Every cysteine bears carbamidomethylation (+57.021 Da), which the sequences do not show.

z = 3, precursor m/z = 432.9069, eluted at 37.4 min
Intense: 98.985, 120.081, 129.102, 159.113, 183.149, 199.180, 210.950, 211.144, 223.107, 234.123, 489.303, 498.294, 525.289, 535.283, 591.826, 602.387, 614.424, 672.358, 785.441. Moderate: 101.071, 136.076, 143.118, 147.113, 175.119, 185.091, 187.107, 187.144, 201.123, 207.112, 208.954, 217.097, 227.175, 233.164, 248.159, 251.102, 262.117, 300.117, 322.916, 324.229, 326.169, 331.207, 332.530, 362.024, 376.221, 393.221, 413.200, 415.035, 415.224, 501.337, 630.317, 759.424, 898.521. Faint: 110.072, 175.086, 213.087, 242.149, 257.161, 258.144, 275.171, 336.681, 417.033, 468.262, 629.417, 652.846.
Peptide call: VSDPIIFGHGVR
Confidence: 99%
Modifications: none | Elemental formula: C59H93N17O16 | Precursor error: +0.2 ppm | Bond coverage: 9 of 11 | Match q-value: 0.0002 | Protein match: Isocitrate dehydrogenase [NADP] (icd, Q0RKL6) | Residues: 261-272
Ions assigned: y1 = 175.12, y3 = 331.21, y4 = 468.26, y5 = 525.29, y6 = 672.36, y6²⁺ = 336.68, y7 = 785.44, y7²⁺ = 393.22, y8 = 898.52, y9²⁺ = 498.29, y9³⁺ = 332.53, b2 = 187.11, y2-NH3 = 257.16, a2 = 159.11, int. SDP = 300.12, int. PII = 324.23, int. DPI = 326.17, int. SDPI = 413.20, immonium H = 110.07, immonium F = 120.08

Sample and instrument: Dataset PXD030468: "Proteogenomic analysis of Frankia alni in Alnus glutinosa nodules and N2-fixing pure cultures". Material from Frankia alni was analysed. The sample: strain: ACN14a. Digestion was done with trypsin. MS instrument: Q Exactive HF.